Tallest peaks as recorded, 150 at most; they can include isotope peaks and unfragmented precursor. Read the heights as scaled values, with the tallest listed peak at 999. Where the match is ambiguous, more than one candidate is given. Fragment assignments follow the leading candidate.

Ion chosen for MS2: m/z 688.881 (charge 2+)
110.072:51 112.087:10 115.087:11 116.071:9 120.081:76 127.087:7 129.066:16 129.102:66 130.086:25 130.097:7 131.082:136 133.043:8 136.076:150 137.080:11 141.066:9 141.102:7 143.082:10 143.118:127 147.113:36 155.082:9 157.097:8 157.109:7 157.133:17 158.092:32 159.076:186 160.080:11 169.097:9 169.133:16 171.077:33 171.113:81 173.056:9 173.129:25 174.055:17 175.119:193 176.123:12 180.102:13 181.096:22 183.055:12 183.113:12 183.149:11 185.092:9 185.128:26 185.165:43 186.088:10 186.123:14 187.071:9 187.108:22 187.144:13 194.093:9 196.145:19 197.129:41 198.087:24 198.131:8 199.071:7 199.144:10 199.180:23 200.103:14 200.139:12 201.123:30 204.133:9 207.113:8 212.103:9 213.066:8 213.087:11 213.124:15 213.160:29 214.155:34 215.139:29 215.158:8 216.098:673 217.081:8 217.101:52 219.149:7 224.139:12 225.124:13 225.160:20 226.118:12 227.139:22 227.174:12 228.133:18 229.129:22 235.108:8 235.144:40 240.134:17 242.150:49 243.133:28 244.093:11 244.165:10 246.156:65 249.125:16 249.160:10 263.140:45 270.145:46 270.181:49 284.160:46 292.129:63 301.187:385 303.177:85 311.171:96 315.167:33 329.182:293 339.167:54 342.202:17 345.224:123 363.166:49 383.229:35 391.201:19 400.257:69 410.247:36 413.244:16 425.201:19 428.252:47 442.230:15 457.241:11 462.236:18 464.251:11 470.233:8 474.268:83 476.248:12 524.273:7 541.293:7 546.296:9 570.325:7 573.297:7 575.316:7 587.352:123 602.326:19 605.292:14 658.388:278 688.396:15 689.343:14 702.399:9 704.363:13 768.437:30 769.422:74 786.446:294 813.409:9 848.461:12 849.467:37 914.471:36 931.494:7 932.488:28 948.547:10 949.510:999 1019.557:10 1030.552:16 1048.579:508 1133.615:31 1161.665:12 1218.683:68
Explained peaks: y1 +R at 175.12; y2 +A at 246.16; y3 +V at 345.22; y4 +E at 474.27; y5 +L at 587.35; y6 +A at 658.39; y7 +Q at 786.45; y8 +Y at 949.51; y9 +V at 1048.58; y10 +L at 1161.67; y11 +G at 1218.68; b2 +SA at 159.08; b3 +G at 216.10; b4 +L at 329.18; b5 +V at 428.25; y1-18 at 157.11; y1-17 at 158.09; y2-17 at 229.13; y4-17 at 457.24; y5-17 at 570.33; y7-18 at 768.44; y7-17 at 769.42; y8-18 at 931.49; y8-17 at 932.49; b2-18 at 141.07; b3-18 at 198.09; b4-18 at 311.17; b6-18 at 573.30; a2 at 131.08; a4 at 301.19; a5 at 400.26; int AG at 129.07; int GL-28 at 143.12; int AL-28 at 157.13; int GL at 171.11; int AL at 185.13; int LV-28 at 185.17; int QA at 200.10; int LV at 213.16; int LE-28 at 215.14; int LE-18 at 225.12; int VY-28 at 235.14; int AGL at 242.15; int LE at 243.13; int VY at 263.14; int GLV at 270.18; int YQ at 292.13; int LEV at 342.20; int YQA at 363.17; int VYQ at 391.20; int QALE at 442.23; int VYQA at 462.24; int YQAL at 476.25; R-17 immonium at 112.09; Y immonium at 136.08; Y immonium M+1 at 137.08; b2 M+1 at 160.08; y1 M+1 at 176.12; b3 M+1 at 217.10
Rank 1: SAGLVYQALEVAR
Match confidence: near certain, 99%
Modified residues: none
Chemical formula: C61H101N17O19
Calculated monoisotopic mass: 1375.7460 Da
Backbone bonds with an ion: 11 of 12
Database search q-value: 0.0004
Cleavage: one end was not made by the enzyme

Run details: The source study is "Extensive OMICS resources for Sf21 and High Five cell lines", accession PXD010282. The study covers Spodoptera frugiperda and Trichoplusia ni. Proteins were subjected to digestion with trypsin. The peak lists were processed by MaxQuant, which moves fragments of known charge to their 1+ m/z.